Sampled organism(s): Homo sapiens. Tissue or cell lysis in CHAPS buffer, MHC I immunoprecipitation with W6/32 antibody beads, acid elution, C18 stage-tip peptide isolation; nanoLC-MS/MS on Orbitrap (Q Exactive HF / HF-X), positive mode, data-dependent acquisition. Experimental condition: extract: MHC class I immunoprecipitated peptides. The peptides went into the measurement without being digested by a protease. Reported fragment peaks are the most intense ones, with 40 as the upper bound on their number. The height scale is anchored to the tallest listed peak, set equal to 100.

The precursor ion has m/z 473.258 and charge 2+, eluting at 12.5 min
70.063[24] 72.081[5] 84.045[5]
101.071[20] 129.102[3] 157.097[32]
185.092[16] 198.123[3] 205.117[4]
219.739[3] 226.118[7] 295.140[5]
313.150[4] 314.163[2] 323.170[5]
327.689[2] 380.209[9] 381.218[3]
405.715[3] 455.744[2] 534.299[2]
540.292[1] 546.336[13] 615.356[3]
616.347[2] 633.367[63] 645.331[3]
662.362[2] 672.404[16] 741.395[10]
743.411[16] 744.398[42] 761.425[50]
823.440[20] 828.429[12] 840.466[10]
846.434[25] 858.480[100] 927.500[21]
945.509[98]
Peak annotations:
205.12 y2 +SV
546.34 y5 +GRK
633.37 y6 +S
761.43 y7 +Q
381.22 y7++
858.48 y8 +P
185.09 b2 +SP
313.15 b3 +Q
741.40 b7
828.43 b8 +S
615.36 y6-H2O
616.35 y6-NH3
743.41 y7-H2O
744.40 y7-NH3
840.47 y8-H2O
295.14 b3-H2O
405.72 b8-H2O++
157.10 a2
945.51 parent
198.12 internal PQ-CO
226.12 internal PQ
70.06 immonium P
72.08 immonium V
84.05 immonium Q-NH3
101.07 immonium Q
Proposed peptide: SPQSGRKSV [0.99]
PTMs: none | Elemental formula: C38H68N14O14 | Calculated monoisotopic mass: 944.5039 Da | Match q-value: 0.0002 | Protein match: Ras-specific guanine nucleotide-releasing factor RalGPS2 (RALGPS2, Q86X27) | Protein positions: 308-316 | Precursor neutral mass: 944.501 Da | Order not shown by the fragments: G5-K7